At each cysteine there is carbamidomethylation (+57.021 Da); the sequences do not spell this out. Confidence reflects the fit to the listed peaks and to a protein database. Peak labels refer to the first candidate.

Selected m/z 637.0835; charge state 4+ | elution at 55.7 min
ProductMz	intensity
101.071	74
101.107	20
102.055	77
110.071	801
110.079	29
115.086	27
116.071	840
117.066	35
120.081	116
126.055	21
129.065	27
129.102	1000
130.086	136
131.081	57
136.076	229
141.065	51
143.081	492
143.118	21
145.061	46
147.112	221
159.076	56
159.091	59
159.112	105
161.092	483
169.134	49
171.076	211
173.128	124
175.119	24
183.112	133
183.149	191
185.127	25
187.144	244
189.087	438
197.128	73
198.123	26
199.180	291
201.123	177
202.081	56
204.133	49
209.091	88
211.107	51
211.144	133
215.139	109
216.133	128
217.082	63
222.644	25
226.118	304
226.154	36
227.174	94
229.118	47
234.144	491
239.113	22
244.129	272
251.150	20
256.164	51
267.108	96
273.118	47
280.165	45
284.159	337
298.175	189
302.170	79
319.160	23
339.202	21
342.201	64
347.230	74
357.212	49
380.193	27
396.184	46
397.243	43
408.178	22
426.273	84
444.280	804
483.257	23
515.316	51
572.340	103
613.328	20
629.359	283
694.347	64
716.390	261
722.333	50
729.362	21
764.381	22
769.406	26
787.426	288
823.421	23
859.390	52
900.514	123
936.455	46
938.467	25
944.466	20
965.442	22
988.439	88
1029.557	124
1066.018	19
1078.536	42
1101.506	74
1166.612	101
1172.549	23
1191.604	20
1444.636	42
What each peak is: 129.102 y1-H2O; 444.280 y4; 110.071 H immonium; 234.144 y2; 161.092 a2; 189.087 b2; 284.159 b3-H2O; 226.118 GAP internal; 199.180 LI-CO internal; 787.426 y9; 629.359 y7; 244.129 DK internal; 716.390 y8; 187.144 TL-CO internal; 136.076 Y immonium; 147.112 y1; 171.076 b2-H2O; 183.149 PL-CO internal; 298.175 PLS internal; 201.123 LS internal; 130.086 y1-NH3; 183.112 LS-H2O internal; 211.144 PL internal; 216.133 y2-H2O; 173.128 LS-CO internal; 1029.557 y11; 900.514 y10; 215.139 TL internal; 572.340 y6; 227.174 LI internal; 426.273 y4-H2O; 302.170 b3; 102.055 E immonium; 101.071 GA-CO internal; 347.230 y3; 197.128 TL-H2O internal; 342.201 LID internal; 131.081 AS-CO internal; 159.076 AS internal; 202.081 SN internal; 141.065 AS-H2O internal; 515.316 y5; 357.212 IDK internal; 273.118 ASGG internal; 229.118 ID internal; 145.061 SG internal; 396.184 LH[Oxidation]E internal; 936.455 b8; 280.165 PLS-H2O internal; 397.243 b4-H2O; 117.066 SG-CO internal; 129.065 GA internal; 222.644 y4++; 185.127 IA internal; 339.202 GAPL internal; 1191.604 b23-NH3++; 101.107 K immonium; 944.466 y18++
Putative peptide: STLIDKYDLSNLH[Oxidation]EIASGGAPLSK 0.30
Measured neutral mass: 2544.305 Da

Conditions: Digestion: trypsin. Mass spectrometer Q Exactive, fragmentation HCD.